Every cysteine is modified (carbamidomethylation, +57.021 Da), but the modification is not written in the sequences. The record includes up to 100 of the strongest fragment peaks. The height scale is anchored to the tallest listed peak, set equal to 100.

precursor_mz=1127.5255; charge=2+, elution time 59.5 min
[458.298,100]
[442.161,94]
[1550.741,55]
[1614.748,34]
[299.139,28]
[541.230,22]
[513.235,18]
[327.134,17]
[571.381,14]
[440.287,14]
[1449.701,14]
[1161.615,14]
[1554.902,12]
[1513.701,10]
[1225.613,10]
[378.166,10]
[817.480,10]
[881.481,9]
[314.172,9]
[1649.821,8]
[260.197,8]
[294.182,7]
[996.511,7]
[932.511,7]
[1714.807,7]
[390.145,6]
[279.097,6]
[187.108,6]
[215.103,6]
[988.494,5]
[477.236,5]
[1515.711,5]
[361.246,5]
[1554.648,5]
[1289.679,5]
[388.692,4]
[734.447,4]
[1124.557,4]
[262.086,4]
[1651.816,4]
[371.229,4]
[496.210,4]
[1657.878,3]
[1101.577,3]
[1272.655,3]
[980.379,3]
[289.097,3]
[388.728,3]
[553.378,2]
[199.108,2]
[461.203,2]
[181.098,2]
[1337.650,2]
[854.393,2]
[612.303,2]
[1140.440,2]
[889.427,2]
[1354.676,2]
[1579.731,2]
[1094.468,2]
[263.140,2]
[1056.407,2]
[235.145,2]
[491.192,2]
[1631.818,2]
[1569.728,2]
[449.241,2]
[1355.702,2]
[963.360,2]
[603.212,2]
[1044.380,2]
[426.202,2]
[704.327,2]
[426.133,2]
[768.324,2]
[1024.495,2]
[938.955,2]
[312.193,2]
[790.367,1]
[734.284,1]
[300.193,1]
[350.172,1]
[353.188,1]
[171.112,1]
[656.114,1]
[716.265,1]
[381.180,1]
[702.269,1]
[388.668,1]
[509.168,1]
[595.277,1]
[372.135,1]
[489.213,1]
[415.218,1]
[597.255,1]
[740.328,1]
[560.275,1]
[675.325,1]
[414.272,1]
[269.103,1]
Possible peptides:
* YYDVVTCQTQDM[+15.9949]YLPTLK: 0.99
Modified residues: oxidation on M12; Formula: C100H152N22O33S2; Precursor error: +1.4 ppm; Share of listed intensity explained: 74%; Measured neutral mass: 2253.036 Da
Peak annotations:
171.112	int PT-CO
181.098	int PT-H2O
187.108	int DV-CO
199.108	int PT
215.103	int DV
260.197	y2
262.086	int TC
279.097	int YD
289.097	int CQ
294.182	int LPT-H2O
299.139	a2
300.193	int VVT
312.193	int LPT
314.172	int DVV
327.134	b2
361.246	y3
372.135	int TCQ-H2O
378.166	int YDV
390.145	int TCQ
415.218	int DVVT
426.133	int DM[+15.9949]Y
440.287	y4-H2O
442.161	b3
458.298	y4
477.236	int YDVV
489.213	int VTCQ
491.192	int TCQT
513.235	a4
541.230	b4
571.381	y5
734.447	y6
817.480	y7-CH4SO
881.481	y7
932.511	y8-CH4SO
996.511	y8
1124.557	y9
1161.615	y10-CH4SO
1225.613	y10
1289.679	y11-CH4SO
1449.701	y12-CH4SO
1513.701	y12
1614.748	y13
1649.821	y14-CH4SO

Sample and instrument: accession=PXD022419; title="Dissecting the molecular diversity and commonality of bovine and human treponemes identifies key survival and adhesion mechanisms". Recorded for this sample: organism: Treponema phagedenis; material: cell pellet. Digestion was done with trypsin. Which instrument? Q Exactive.